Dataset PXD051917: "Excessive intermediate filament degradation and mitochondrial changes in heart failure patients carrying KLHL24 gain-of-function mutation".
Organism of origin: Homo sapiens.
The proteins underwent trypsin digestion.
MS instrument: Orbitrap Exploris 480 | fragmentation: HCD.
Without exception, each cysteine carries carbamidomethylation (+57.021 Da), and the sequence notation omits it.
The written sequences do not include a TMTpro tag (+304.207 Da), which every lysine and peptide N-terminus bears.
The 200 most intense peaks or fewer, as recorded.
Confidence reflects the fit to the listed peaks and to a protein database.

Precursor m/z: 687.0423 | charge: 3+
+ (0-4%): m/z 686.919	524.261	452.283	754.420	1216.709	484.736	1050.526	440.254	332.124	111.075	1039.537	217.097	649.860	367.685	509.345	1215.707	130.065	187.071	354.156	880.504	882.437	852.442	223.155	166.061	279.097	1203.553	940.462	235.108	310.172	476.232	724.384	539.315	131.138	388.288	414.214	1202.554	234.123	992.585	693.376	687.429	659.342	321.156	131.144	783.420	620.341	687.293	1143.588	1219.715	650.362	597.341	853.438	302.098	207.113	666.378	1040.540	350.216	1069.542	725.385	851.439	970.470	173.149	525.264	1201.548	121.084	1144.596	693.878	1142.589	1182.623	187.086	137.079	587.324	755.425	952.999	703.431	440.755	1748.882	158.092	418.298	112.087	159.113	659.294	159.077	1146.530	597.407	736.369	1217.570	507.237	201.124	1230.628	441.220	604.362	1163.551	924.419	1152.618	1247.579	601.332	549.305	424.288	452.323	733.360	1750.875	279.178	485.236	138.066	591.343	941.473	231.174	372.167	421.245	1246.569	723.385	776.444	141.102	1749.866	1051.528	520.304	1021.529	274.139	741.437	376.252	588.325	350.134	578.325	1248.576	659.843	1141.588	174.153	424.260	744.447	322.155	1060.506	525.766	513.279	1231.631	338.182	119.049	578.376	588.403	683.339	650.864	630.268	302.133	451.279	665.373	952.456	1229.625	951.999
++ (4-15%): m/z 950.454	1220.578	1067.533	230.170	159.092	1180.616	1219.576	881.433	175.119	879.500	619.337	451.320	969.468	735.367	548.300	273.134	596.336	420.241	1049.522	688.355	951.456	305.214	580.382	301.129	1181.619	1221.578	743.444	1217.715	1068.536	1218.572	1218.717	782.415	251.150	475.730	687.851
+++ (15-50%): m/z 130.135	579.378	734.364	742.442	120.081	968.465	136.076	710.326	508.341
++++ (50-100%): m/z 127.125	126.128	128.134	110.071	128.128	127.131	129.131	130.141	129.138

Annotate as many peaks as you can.
451.320 y1
508.341 y2
579.378 y3
742.442 y4
879.500 y5
440.254 y5^2+
992.585 y6
420.241 b1
548.300 b2
619.337 b3
734.364 b4
881.433 b5
968.465 b6
1067.533 b7
1180.616 b8
659.342 b9^2+
601.332 b3-H2O
950.454 b6-H2O
1049.522 b7-H2O
520.304 a2
591.343 a3
853.438 a5
1039.537 a7
1152.618 a8
159.077 internal AD-CO
187.071 internal AD
207.113 internal FS-CO
217.097 internal FS-H2O
223.155 internal LH-CO
235.108 internal FS
251.150 internal LH
273.134 internal HY-CO
301.129 internal HY
332.124 internal DFS-H2O
350.134 internal DFS
350.216 internal VLH
372.167 internal HYA
414.214 internal LHY
513.279 internal VLHY
110.071 imm. H
120.081 imm. F
136.076 imm. Y
305.214 intact tag
126.128 tag reporter
127.125 tag reporter
127.131 tag reporter
128.128 tag reporter
128.134 tag reporter
129.131 tag reporter
129.138 tag reporter
130.135 tag reporter
130.141 tag reporter
131.138 tag reporter
131.144 tag reporter
111.075 imm. H iso1
121.084 imm. F iso1
137.079 imm. Y iso1
274.139 internal HY-CO iso1
302.133 internal HY iso1
421.245 b1 iso1
440.755 y5^2+ iso1
452.323 y1 iso1
509.345 y2 iso1
549.305 b2 iso1
580.382 y3 iso1
620.341 b3 iso1
659.843 b9^2+ iso1
735.367 b4 iso1
736.369 b4 iso2
743.444 y4 iso1
744.447 y4 iso2
880.504 y5 iso1
882.437 b5 iso1
951.456 b6-H2O iso1
952.456 b6-H2O iso2
969.468 b6 iso1
970.470 b6 iso2
1040.540 a7 iso1
1050.526 b7-H2O iso1
1051.528 b7-H2O iso2
1068.536 b7 iso1
1069.542 b7 iso2
1181.619 b8 iso1
1182.623 b8 iso2

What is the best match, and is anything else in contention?
DQADFSVLHYAGK (0.99)

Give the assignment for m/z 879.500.
The peak at m/z 879.500 is y5: the last 5 residues (HYAGK), charge 1+.

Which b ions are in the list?
b1, b2, b3, b4, b5, b6, b7, b8 and b9.

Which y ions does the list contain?
y1, y2, y3, y4, y5 and y6.

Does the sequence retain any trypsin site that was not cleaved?
None.